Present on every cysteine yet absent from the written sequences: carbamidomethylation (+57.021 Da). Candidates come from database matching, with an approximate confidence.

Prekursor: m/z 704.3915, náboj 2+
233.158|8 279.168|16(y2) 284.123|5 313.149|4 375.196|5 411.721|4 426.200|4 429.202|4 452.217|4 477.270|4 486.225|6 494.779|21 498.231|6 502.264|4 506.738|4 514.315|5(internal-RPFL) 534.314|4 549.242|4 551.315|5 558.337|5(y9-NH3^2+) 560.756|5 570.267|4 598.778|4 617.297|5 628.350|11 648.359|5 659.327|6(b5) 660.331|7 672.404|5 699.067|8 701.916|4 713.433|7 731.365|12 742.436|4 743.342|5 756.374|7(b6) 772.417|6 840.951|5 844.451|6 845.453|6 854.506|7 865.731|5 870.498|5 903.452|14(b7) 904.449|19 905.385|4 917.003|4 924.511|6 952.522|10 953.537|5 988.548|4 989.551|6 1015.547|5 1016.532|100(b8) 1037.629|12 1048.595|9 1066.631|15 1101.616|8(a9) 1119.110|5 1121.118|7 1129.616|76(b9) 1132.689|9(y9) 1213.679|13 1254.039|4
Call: M(ox)QLNRPFLIFI (prob. 98%)
Modifications: oxidation on M1
Chemical formula: C67H106N16O15S
Monoisotopic mass: 1406.7744 Da
Mass error: -4.2 ppm
Cleavages seen: 6 of 10
Protein match: Alpha-1-antitrypsin 1-6 (Serpina1f, Q9DCQ7)
Protein positions: 382-392
Taxon: Mus musculus
Measured neutral mass: 1406.768 Da
Specificity: one end was not made by the enzyme

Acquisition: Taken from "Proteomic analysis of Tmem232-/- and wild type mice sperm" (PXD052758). Sample organism: Mus musculus. Experimental condition: material: sperm from caudal epididymis; time: 8 weeks old; multiplexed genotypes: Tmem232 knockout and wild type. The enzyme used for digestion was trypsin. Spectra were acquired on timsTOF Pro. Fragment m/z values are singly charged equivalents where a charge could be assigned, and as recorded otherwise.